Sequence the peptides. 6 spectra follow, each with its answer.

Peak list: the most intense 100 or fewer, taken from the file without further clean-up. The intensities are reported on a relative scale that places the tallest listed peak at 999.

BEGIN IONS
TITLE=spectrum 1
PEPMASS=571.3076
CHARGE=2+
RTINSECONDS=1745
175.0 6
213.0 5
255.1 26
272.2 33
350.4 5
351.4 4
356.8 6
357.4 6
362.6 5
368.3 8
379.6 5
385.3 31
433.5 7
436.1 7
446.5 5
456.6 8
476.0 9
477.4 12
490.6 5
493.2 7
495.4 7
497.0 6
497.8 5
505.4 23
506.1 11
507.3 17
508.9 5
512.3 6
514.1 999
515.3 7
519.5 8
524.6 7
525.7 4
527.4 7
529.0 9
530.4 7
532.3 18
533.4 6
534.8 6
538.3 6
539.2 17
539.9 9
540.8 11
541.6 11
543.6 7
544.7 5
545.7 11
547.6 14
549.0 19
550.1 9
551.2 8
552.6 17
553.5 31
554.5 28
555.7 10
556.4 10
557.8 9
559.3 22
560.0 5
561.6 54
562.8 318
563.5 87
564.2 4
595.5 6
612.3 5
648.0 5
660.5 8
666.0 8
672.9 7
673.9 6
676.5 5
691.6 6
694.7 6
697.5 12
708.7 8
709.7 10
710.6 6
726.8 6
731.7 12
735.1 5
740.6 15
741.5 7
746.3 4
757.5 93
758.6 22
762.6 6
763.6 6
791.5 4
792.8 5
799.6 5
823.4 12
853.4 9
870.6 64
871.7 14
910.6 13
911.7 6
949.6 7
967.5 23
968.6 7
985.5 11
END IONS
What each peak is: 255.1 = b2-NH3; 272.2 = b2; 385.3 = b3; 514.1 = y9++; 757.5 = y7; 758.6 = y7 M+1; 870.6 = y8; 871.7 = y8 M+1; 967.5 = b9; 968.6 = b9 M+1
Assignment: DRLPLNNSGR (99%)
Matched intensity: 52%

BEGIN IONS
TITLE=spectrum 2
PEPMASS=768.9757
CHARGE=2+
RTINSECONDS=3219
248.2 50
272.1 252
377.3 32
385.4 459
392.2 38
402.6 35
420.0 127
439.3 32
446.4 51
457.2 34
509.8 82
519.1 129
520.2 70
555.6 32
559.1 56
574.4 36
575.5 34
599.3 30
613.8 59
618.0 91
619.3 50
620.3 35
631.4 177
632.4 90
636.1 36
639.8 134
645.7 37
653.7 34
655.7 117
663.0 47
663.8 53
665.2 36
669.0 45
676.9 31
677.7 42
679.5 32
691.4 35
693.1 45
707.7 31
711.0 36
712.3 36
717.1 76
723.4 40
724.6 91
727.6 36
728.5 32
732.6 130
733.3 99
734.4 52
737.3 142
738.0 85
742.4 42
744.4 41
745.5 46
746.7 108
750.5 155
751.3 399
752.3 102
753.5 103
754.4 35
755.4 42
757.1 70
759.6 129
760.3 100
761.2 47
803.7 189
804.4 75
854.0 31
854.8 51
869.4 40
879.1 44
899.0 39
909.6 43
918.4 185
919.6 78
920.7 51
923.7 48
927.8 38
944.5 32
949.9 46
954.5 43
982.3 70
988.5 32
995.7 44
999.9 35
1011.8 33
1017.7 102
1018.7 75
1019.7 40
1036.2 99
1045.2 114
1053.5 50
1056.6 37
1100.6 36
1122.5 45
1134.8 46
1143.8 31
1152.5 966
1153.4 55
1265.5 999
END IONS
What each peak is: 272.1 = b3 or y2; 385.4 = y3; 753.5 = b8; 754.4 = b8 M+1; 1053.5 = b11; 1152.5 = b12; 1153.4 = b12 M+1; 1265.5 = y12 or b13
Assignment: IASGLVLVTQAVIPR (85%)
Matched intensity: 32%
From protein: C3H1-type domain-containing protein (Tb10.389.0740, Q388W6)
Position in protein: 113-127
Protein's organism: Trypanosoma brucei

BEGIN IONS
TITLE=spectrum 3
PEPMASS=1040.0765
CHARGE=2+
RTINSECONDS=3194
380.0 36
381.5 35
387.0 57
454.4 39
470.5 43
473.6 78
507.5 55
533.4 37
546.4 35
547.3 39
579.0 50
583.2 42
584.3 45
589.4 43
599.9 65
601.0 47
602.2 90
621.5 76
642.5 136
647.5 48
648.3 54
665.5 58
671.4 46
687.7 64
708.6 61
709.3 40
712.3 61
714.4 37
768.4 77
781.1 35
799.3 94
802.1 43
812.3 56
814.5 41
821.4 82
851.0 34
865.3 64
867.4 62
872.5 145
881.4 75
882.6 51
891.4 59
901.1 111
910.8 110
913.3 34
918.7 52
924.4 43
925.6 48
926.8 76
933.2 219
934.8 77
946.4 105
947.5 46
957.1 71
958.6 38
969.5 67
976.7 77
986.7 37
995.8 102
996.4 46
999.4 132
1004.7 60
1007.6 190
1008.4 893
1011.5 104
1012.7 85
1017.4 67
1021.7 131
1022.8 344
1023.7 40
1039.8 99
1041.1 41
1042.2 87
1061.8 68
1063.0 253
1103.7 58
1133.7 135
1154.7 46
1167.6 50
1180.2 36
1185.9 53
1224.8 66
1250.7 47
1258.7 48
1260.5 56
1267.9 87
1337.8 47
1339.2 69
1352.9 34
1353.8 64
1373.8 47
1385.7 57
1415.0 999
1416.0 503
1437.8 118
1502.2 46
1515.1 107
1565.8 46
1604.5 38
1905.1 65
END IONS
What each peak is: 642.5 = y5; 647.5 = b6-H2O; 665.5 = b6; 918.7 = a9; 925.6 = y8; 933.2 = y17++; 946.4 = b9; 947.5 = b9 M+1; 1133.7 = y10; 1154.7 = b11; 1267.9 = b12; 1415.0 = y13; 1416.0 = y13 M+1; 1437.8 = b14; 1905.1 = b18
Assignment: TLGFM[Oxidation]VPALAHIAVQEPLR (99%)
Matched intensity: 29%
From protein: Putative DEAD-box RNA helicase HEL64 (HEL64, Q26696)
Position in protein: 153-171
Protein's organism: Trypanosoma brucei

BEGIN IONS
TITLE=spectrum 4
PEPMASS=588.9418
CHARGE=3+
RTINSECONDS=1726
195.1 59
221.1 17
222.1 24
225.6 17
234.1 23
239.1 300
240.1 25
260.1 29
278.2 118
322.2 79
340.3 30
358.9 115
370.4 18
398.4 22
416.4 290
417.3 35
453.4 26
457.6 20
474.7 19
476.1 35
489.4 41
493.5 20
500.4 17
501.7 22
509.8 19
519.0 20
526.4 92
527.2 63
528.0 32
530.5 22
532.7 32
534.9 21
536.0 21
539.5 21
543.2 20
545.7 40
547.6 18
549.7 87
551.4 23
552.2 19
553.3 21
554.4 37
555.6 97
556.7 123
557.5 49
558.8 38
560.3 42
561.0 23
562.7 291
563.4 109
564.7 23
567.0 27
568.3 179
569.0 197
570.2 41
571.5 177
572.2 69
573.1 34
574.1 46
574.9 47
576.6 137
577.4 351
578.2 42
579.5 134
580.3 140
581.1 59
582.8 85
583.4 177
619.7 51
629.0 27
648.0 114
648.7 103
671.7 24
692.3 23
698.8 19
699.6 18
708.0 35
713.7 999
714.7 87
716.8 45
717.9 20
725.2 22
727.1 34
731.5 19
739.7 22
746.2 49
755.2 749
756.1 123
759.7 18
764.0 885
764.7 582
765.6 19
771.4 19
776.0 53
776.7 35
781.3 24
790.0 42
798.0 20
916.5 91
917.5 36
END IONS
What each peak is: 239.1 = b2; 358.9 = y6++; 416.4 = y7++; 555.6 = y15+++; 560.3 = y5; 648.0 = y12++; 713.7 = y13++; 764.0 = y14++
Assignment: THTMGGYGEDRGINTR (90%)
Matched intensity: 31%
From protein: Kinesin-like protein (Tb10.61.1750, Q388B7)
Position in protein: 577-592
Protein's organism: Trypanosoma brucei

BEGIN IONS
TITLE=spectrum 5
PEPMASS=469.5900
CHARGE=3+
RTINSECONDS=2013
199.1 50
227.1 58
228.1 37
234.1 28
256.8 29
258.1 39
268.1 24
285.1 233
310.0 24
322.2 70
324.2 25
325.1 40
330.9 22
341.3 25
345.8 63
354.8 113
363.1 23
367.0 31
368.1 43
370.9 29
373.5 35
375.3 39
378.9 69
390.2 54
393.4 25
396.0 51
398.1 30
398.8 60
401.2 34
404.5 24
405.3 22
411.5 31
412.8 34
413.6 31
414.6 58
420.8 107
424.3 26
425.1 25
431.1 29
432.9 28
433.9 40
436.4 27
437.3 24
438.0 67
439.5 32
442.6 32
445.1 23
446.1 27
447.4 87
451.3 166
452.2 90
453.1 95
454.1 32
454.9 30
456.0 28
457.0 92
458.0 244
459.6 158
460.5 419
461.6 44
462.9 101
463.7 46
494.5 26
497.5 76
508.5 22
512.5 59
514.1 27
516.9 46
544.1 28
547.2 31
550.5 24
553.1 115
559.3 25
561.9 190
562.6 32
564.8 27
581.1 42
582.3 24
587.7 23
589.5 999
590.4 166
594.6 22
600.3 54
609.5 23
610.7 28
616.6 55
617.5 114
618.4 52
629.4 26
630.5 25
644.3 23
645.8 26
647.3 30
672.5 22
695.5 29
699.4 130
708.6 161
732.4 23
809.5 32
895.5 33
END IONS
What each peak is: 285.1 = b2; 354.8 = y6++; 420.8 = y11+++; 512.5 = y4; 553.1 = y10-H2O++; 561.9 = y10++; 600.3 = b5; 699.4 = b6; 708.6 = y6; 895.5 = b8
Assignment: FHESVVPVHTVR (99%)
Matched intensity: 18%
From protein: NAD-specific glutamate dehydrogenase (Tb09.160.4310, Q38EX6)
Position in protein: 197-208
Protein's organism: Trypanosoma brucei

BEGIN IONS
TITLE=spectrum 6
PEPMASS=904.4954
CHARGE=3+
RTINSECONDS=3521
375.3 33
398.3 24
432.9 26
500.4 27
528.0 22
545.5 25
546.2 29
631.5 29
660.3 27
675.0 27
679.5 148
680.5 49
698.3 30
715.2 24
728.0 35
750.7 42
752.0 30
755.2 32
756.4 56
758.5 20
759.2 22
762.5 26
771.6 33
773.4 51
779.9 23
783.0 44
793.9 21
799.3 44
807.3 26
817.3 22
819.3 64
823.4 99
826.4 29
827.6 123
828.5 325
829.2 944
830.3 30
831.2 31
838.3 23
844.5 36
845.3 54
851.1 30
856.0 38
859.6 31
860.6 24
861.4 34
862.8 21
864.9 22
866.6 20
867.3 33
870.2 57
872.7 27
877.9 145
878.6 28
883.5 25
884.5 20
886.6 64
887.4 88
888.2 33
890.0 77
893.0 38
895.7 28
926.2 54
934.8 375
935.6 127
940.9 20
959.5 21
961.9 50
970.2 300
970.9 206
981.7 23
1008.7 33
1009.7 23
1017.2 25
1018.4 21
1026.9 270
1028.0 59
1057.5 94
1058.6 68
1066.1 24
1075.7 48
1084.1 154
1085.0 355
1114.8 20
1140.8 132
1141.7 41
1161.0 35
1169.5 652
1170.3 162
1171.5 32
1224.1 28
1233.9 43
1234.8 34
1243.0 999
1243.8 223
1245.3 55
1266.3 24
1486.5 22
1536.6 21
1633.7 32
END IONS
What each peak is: 375.3 = b3; 660.3 = b6; 679.5 = y7; 680.5 = y7 M+1; 773.4 = b7; 828.5 = y16++; 829.2 = y24+++; 844.5 = b8; 877.9 = y17++; 934.8 = y18++; 970.2 = y19++; 981.7 = b18++; 1026.9 = y20++; 1057.5 = b10; 1058.6 = b10 M+1; 1084.1 = y21++; 1085.0 = b21-H2O++; 1140.8 = y22++; 1169.5 = y23++; 1243.0 = y24++
Assignment: NIFGLDLANVNSLNLLHLAPGGHVGR (99%)
Matched intensity: 60%
From protein: Large ribosomal subunit protein uL4 (RPL4, P49669)
Position in protein: 221-246
Protein's organism: Trypanosoma brucei

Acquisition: Source species: Trypanosoma brucei. The study characterises the Trypanosoma brucei ER-associated mRNA-binding protein ERBP1. Proteins co-purifying with TAP-tagged ERBP1 from bloodstream-form cells were identified by LC-MS in three independent experiments, with TAP-GFP cell lines as control. Sample conditions: material: bloodstream-form cells, affinity-purified protein complexes; extract: tandem affinity purification eluate. The protease here was trypsin. The measurements used LTQ Orbitrap as the mass spectrometer and CID for fragmentation. The fragment scans are low resolution (about ±0.5 m/z).